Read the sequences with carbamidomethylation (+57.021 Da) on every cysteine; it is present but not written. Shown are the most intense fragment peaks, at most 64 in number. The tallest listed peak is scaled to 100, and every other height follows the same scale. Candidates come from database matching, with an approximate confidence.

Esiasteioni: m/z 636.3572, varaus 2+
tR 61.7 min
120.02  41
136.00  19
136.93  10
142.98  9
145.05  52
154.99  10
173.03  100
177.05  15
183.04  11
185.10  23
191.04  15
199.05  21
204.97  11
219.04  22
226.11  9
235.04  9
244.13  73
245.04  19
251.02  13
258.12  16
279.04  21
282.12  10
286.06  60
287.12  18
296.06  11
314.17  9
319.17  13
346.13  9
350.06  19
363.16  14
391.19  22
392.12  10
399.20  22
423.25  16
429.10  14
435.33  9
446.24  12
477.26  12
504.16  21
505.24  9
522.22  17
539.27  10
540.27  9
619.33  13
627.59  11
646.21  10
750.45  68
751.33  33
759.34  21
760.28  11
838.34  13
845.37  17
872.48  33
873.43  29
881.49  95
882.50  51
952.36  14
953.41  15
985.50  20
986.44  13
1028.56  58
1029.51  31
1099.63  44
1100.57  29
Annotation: 120.02 = Imm-F; 145.05 = a2; 154.99 = b2-H2O; 173.03 = b2; 185.10 = y1; 226.11 = b3-H2O; 244.13 = b3; 314.17 = y2; 319.17 = y5²⁺; 363.16 = a4; 391.19 = b4; 504.16 = b5-H2O; 505.24 = b5-H2O M+1; 522.22 = b5; 540.27 = y4; 619.33 = y5-H2O; 627.59 = prec-H2O²⁺; 750.45 = y6; 751.33 = y6 M+1; 845.37 = b8; 881.49 = y7; 882.50 = y7 M+1; 1028.56 = y8; 1029.51 = y8 M+1; 1099.63 = y9; 1100.57 = y9 M+1
Peptide call: TAAFMIPIIER[Label:13C(6)15N(4)] - confident
Modifications: a heavy SILAC label on R11
Error: +1.2 ppm
Share of listed intensity explained: 58%
Cleavages seen: 9 of 10
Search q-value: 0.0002
Organism: Saccharomyces cerevisiae
Measured neutral mass: 1270.700 Da

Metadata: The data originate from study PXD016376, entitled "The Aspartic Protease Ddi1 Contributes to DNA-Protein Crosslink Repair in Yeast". The analysed material came from Saccharomyces cerevisiae. Sample conditions: material: chromatin fraction. Protease: trypsin. Fragment spectra were generated by HCD and measured on Orbitrap Fusion. Fragment m/z values are accurate only to about 0.5.